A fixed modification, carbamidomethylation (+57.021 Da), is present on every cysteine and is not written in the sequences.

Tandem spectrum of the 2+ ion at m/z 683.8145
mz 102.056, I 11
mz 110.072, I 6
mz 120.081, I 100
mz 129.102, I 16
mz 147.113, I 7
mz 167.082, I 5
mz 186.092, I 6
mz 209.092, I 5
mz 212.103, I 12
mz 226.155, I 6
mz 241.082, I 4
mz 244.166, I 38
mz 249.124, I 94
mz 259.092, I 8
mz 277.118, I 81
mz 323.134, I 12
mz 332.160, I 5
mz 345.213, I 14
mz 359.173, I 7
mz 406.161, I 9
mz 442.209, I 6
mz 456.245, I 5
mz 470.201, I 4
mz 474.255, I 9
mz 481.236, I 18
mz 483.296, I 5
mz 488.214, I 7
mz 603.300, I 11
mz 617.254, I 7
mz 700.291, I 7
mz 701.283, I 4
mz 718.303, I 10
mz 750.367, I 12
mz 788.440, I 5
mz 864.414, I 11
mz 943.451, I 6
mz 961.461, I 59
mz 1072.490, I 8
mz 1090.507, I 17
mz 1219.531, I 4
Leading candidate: FEEPNFEETPK 0.99
Molecular formula: C62H87N13O22
Precursor mass error: +4.1 ppm
Bonds covered: 9 of 10
Source protein: ATP synthase peripheral stalk subunit F6, mitochondrial (ATP5J, A0A8V0Y6S7)
Residues the ladder does not order: F1-E2
Labelled peaks:
mz,ion
147.11,y1 +K
244.17,y2 +P
345.21,y3 +T
474.26,y4 +E
603.30,y5 +E
750.37,y6 +F
864.41,y7 +N
961.46,y8 +P
481.24,y8 2+
1090.51,y9 +E
277.12,b2 +FE
406.16,b3 +E
617.25,b5 +PN
129.10,y1-H2O
226.16,y2-H2O
456.25,y4-H2O
943.45,y8-H2O
1072.49,y9-H2O
249.12,a2
212.10,internal-PN
241.08,internal-EE-H2O
259.09,internal-EE
359.17,internal-PNF
488.21,internal-EPNF
718.30,internal-PNFEET
102.06,imm. E
120.08,imm. F

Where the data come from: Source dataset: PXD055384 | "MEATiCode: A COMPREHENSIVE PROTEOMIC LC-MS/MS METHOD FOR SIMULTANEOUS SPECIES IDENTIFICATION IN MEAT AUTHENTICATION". Recorded for this sample: extract: ammonium bicarbonate protein extract, tryptic digest. Proteins were digested with trypsin. The instrument was Q Exactive, and the fragmentation method was HCD.